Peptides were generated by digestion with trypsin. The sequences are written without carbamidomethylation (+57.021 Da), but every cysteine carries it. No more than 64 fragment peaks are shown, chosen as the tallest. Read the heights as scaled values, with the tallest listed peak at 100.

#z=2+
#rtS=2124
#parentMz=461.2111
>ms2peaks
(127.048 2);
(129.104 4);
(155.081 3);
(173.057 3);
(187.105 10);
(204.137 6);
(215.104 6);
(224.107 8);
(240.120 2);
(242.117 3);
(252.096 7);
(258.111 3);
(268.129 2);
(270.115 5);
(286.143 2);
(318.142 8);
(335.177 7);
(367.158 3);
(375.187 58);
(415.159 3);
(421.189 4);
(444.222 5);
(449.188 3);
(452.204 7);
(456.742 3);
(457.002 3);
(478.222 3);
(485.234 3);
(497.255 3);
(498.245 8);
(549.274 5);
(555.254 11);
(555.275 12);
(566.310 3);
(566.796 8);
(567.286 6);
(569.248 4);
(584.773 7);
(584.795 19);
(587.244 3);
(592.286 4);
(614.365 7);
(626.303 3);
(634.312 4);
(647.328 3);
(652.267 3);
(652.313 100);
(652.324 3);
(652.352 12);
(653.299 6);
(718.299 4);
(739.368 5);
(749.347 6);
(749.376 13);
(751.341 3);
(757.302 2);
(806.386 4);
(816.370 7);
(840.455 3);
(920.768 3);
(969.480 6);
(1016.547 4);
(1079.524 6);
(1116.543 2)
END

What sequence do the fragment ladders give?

The precursor ion at m/z 461.2111 carries charge 2+, so its neutral mass is 920.408 Da.

The y series goes from the C-terminus, and its starting value is water plus a proton (19.018):
y2 204.137: +185.119 = possibly G + K
y3 335.177: +131.040 = M
y4 498.245: +163.068 = Y
y5 555.254: +57.009 = G
y6 652.313: +97.059 = P
y7 749.376: +97.063 = P
y8 806.386: +57.010 = G
Subtracting the last y ion from MH+: 115.03 = D

b series read N-terminus first; origin at a proton (1.007):
b2 173.057: +172.050 = possibly D + G
b4 367.158: +194.101 = a gap consistent with P + P
b6 587.244: +220.086 = possibly G + Y
b7 718.299: +131.055 = M
Whole peptide (MH+, less water) minus the last b ion: 185.11 = possibly G + K

What the steps support is DGPPGYM[185.119]; they leave the rest open.

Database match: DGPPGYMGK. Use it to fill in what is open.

GK accounts for the 185.119 gap (calc. 185.116).
Peptide mass: 920.406 Da (calculated).

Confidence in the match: 99%
Identified fragments:
ion	m/z
y2+	204.14
y3+	335.18
y4+	498.25
y5+	555.25
y6+	652.31
y7+	749.38
y7++	375.19
y8+	806.39
b2+	173.06
b4+	367.16
b6+	587.24
b7+	718.30
y1-H2O+	129.10
y2-NH3+	187.11
y6-NH3++	318.14
b3-H2O+	252.10
b8-H2O+	757.30
a3+	242.12
precursor-H2O++	452.20
GP internal	155.08
PGYM internal	449.19